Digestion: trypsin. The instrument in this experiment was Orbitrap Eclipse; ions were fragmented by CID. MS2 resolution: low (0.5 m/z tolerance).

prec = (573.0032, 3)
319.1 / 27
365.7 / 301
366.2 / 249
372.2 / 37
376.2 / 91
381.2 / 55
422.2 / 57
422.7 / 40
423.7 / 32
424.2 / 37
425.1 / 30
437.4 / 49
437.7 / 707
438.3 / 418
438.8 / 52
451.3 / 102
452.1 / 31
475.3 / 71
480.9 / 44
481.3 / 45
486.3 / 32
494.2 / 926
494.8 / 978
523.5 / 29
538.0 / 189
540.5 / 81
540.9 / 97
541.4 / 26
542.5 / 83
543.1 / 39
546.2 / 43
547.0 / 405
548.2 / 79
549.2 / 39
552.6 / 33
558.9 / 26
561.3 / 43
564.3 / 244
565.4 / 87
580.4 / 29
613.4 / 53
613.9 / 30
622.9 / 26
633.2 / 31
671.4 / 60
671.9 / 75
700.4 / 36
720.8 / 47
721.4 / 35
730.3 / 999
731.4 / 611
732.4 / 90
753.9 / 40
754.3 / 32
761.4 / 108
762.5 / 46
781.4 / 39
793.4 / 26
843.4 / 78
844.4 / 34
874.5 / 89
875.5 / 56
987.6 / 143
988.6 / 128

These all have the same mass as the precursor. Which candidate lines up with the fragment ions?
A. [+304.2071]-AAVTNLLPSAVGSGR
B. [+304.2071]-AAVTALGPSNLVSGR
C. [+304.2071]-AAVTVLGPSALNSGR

Option A. Per candidate, the matched b and y ions number 13 for A, 6 for B and 5 for C.

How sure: 99%
Interpreted peaks: y3 (319.1), y8++ (365.7), y4 (376.2), y9++ (422.2), b6++ (437.7), y5 (475.3), b7++ (494.2), y8 (730.3), y8 M+1 (731.4), b5 (761.4), b5 M+1 (762.5), y9 (843.4), y9 M+1 (844.4), b6 (874.5), b6 M+1 (875.5), b7 (987.6)